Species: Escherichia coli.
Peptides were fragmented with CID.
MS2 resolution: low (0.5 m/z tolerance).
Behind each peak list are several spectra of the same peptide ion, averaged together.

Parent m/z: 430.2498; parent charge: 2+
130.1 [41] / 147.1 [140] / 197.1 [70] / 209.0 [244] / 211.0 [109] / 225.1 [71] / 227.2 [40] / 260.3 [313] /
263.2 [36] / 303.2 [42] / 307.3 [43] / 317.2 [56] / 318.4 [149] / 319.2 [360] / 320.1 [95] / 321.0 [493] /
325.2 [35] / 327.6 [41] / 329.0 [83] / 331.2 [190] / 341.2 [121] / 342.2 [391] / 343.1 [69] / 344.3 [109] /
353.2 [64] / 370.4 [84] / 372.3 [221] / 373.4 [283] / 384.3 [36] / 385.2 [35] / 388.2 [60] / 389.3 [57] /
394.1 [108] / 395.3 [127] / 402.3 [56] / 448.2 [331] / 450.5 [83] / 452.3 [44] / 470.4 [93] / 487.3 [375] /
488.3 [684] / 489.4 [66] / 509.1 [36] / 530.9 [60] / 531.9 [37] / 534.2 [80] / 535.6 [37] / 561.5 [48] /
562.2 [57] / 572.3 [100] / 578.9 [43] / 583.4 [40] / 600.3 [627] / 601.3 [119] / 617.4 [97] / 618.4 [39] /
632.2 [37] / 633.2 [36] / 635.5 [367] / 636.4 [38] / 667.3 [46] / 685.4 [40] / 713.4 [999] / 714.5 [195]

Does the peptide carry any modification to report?
Yes. Modification entry: cyclisation to pyroglutamate on E1.

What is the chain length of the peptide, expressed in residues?
Its length is 7 residues.

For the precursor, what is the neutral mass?
That works out to 858.485 Da: (m/z − 1.00728) × 2.

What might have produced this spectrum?
E(pyro)LFDLIK
Chance of being right: 0.99
Next best: none found

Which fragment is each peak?
130.1 is y1-17, 147.1 is y1, 225.1 is b2, 260.3 is y2, 318.4 is y5^2, 344.3 is a3, 372.3 is b3, 373.4 is y3, 470.4 is y4-18, 487.3 is b4, 488.3 is y4, 489.4 is y4 M+1, 600.3 is b5, 601.3 is b5 M+1, 617.4 is y5-18, 635.5 is y5, 636.4 is y5 M+1, 713.4 is b6, 714.5 is b6 M+1

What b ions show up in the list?
b2, b3, b4, b5 and b6.

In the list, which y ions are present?
y1, y2, y3, y4 and y5.

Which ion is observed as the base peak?
That's b6 at m/z 713.4, in other words the first 6 residues (ELFDLI), charge 1+.

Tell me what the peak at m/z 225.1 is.
It is b2 at m/z 225.1: the first 2 residues (EL), charge 1+.